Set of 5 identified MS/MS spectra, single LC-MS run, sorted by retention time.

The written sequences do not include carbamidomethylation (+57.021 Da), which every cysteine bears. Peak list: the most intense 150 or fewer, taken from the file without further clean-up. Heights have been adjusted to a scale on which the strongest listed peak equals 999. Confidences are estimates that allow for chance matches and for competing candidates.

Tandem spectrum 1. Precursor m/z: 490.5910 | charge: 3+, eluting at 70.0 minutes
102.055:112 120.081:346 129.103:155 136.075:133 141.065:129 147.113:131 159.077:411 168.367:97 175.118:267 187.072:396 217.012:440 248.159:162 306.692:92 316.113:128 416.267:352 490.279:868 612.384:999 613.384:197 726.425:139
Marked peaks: 102.055 [imm E] | 159.077 [a2] | 175.118 [y1] | 187.072 [b2] | 306.692 [y5++] | 316.113 [b3] | 416.267 [y3] | 612.384 [y5] | 613.384 [y5 isotope] | 726.425 [y6]
Best candidate: GEEISDLNPVQLR
Chance of being right: 99%
Elemental formula: C62H104N18O23 | Share of listed intensity explained: 56% | Species: Streptococcus mutans

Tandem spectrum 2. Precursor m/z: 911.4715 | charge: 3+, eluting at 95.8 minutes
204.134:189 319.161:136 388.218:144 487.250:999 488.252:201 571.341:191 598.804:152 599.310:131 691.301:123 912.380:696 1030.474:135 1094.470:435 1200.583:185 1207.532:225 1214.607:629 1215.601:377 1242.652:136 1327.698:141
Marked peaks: 204.134 [y2] | 319.161 [y3] | 487.250 [y5] | 488.252 [y5 isotope] | 571.341 [b5] | 598.804 [b12-H2O++] | 599.310 [b12-H2O++ isotope] | 691.301 [y7] | 1030.474 [y11-CH4SO] | 1094.470 [y11] | 1207.532 [y12] | 1214.607 [b12] | 1215.601 [b12 isotope] | 1327.698 [b13]
Best candidate: DTLKIPSDVTSGIVVLSTQSGM[Oxidation]PADGK
Chance of being right: 90%
Elemental formula: C116H198N30O43S | Share of listed intensity explained: 78% | Species: Streptococcus mutans

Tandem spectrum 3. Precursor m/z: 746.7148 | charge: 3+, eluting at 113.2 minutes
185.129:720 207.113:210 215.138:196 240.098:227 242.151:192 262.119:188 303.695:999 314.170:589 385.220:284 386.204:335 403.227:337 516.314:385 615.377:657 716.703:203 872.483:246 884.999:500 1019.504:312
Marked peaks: 185.129 [b2] | 242.151 [LQ internal] | 262.119 [FN internal] | 314.170 [b3] | 385.220 [y3-H2O] | 386.204 [y3-NH3] | 403.227 [y3] | 516.314 [y4] | 615.377 [y5] | 872.483 [y7]
Best candidate: LAEIFNSEDISFEQVLQQK
Chance of being right: 90%
Elemental formula: C100H156N24O34 | Share of listed intensity explained: 60% | Species: Streptococcus mutans

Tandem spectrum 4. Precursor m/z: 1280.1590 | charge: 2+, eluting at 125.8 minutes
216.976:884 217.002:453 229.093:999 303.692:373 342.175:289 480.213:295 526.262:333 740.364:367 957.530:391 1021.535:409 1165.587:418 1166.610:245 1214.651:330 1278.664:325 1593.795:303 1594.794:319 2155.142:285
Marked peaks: 229.093 [b2] | 342.175 [b3] | 480.213 [y4] | 526.262 [b5] | 740.364 [y6] | 1021.535 [y9] | 1165.587 [y11] | 1593.795 [y15] | 1594.794 [y15 isotope]
Best candidate: NNIPSNNLVDTVIGSPALFLEGM[Oxidation]K
Chance of being right: 90%
Elemental formula: C112H183N29O37S | Share of listed intensity explained: 53% | Species: Streptococcus mutans

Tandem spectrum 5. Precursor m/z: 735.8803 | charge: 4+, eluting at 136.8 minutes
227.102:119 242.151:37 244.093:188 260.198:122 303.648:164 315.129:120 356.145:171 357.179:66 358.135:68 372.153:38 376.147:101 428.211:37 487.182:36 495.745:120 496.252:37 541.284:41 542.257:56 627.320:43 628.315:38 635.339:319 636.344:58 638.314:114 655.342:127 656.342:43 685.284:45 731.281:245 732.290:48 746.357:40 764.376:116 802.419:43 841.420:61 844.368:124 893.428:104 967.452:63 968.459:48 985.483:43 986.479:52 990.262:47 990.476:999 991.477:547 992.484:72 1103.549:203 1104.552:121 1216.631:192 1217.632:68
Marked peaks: 227.102 [PE internal] | 242.151 [QI internal] | 244.093 [DQ internal] | 260.198 [y2] | 315.129 [ADQ internal] | 356.145 [PEE internal] | 357.179 [DQI internal] | 358.135 [b4] | 372.153 [GADQ internal] | 376.147 [PYD internal] | 428.211 [ADQI internal] | 495.745 [y8++] | 542.257 [b6] | 635.339 [y5] | 636.344 [y5 isotope] | 638.314 [b7-NH3] | 655.342 [b7] | 656.342 [b7 isotope] | 764.376 [y6] | 841.420 [b8] | 893.428 [y7] | 967.452 [b10-H2O] | 968.459 [b10-H2O isotope] | 985.483 [b10] | 986.479 [b10 isotope] | 990.476 [y8] | 991.477 [y8 isotope] | 992.484 [y8 2nd isotope] | 1103.549 [y9] | 1104.552 [y9 isotope] | 1216.631 [y10] | 1217.632 [y10 isotope]
Best candidate: NAGDIALWSGIAAGADQIIIPEEPYDIK
Chance of being right: 90%
Elemental formula: C133H206N32O43 | Share of listed intensity explained: 83% | Species: Streptococcus mutans

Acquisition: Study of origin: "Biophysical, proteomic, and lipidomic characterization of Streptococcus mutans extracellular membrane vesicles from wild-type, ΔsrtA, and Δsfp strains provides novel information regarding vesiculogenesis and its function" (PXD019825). organism=Streptococcus mutans serotype C. Experimental condition: material: cytoplasmic membrane; medium: Terleckyj defined medium; genotype: sfp deletion. Cleaved with trypsin. Run on Q Exactive HF.